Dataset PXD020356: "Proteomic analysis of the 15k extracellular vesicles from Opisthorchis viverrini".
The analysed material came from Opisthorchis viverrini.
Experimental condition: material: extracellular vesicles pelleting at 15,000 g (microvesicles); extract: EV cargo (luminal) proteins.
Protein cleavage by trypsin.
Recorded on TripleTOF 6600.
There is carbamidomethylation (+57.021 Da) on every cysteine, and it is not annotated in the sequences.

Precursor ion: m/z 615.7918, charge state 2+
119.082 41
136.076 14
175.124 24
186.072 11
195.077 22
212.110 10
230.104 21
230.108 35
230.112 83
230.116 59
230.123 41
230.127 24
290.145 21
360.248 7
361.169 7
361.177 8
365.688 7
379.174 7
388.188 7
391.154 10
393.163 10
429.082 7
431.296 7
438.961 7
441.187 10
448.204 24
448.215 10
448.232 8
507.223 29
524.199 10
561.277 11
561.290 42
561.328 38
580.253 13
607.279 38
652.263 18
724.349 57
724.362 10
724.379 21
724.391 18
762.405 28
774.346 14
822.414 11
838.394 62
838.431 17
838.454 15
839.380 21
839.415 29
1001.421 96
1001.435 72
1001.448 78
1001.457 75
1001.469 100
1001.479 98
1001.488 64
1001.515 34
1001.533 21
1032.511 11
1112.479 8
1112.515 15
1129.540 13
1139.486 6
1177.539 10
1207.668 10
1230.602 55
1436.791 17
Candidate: TQYNYLSADR [very strong]
Modified residues: none
Chemical formula: C53H79N15O19
Neutral mass: 1229.569 Da
Order not shown by the fragments: D9-R10
Assignments:
136.076: immonium Y
230.112: b2
290.145: y2
361.177: y3
448.215: y4
507.223: b4
561.290: y5
607.279: precursor-NH3^2+
652.263: b5-H2O
724.362: y6
838.394: y7
1001.469: y8
1112.515: y9-NH3
1129.540: y9